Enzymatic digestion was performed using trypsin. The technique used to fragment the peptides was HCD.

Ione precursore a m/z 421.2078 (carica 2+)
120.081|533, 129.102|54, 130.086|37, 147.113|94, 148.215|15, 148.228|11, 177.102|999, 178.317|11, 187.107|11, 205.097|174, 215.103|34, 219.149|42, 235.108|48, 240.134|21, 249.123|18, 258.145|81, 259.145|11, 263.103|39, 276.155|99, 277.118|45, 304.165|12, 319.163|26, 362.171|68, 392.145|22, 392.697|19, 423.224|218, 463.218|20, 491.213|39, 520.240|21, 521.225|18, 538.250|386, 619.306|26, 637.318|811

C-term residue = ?
It is lysine (K).

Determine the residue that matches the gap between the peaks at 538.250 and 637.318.
For a gap of 99.068, the match is valine (V), with residue mass 99.068.

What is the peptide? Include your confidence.
- GFVDFEK (confidence 0.99)

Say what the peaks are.
147.113 (y(1)), 276.155 (y(2)), 423.224 (y(3)), 538.250 (y(4)), 637.318 (y(5)), 319.163 (y(5)++), 392.697 (y(6)++), 205.097 (b(2)), 304.165 (b(3)), 129.102 (y(1)-H2O), 130.086 (y(1)-NH3), 258.145 (y(2)-H2O), 520.240 (y(4)-H2O), 521.225 (y(4)-NH3), 619.306 (y(5)-H2O), 177.102 (a(2)), 187.107 (internal-VD-CO), 215.103 (internal-VD), 235.108 (internal-DF-CO), 249.123 (internal-FE-CO), 263.103 (internal-DF), 277.118 (internal-FE), 362.171 (internal-FVD), 392.145 (internal-DFE), 491.213 (internal-VDFE), 120.081 (imm. F)

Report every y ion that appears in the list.
y1, y2, y3, y4, y5 and y6.